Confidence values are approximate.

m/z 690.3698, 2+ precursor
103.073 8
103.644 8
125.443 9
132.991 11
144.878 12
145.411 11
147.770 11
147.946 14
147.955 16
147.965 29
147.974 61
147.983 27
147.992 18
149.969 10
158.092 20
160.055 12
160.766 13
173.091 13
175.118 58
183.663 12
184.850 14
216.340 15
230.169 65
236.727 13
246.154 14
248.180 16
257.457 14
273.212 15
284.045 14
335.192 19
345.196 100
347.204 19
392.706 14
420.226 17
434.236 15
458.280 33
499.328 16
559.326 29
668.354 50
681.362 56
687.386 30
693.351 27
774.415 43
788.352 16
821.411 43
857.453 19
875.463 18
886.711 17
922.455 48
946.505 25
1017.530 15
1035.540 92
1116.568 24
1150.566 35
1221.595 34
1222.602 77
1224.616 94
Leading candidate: (tmt)-DLTQSTASTAR (confidence 0.99)
Modifications: a TMT 6/10/11-plex tag on the N-terminus | Theoretical neutral mass: 1378.7255 Da | Mass error: -0.3 ppm | Explained intensity: 51% | Bonds covered: 10 of 10
Annotated peaks:
158.09 y1-NH3
173.09 TA internal
175.12 y1
230.17 intact tag
246.15 y2
345.20 b1
347.20 y3
434.24 y4
458.28 b2
559.33 b3
681.36 p-H2O²⁺
687.39 b4
693.35 y7
774.42 b5
821.41 y8
857.45 b6-H2O
875.46 b6
922.46 y9
946.51 b7
1017.53 y10-H2O
1035.54 y10
1116.57 b9-H2O

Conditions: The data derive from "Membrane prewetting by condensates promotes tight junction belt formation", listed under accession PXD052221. The analysed material came from Canis lupus familiaris. Recorded for this sample: strain: MDCK-II. Enzyme used for proteolysis: trypsin. Instrument | Orbitrap Fusion Lumos.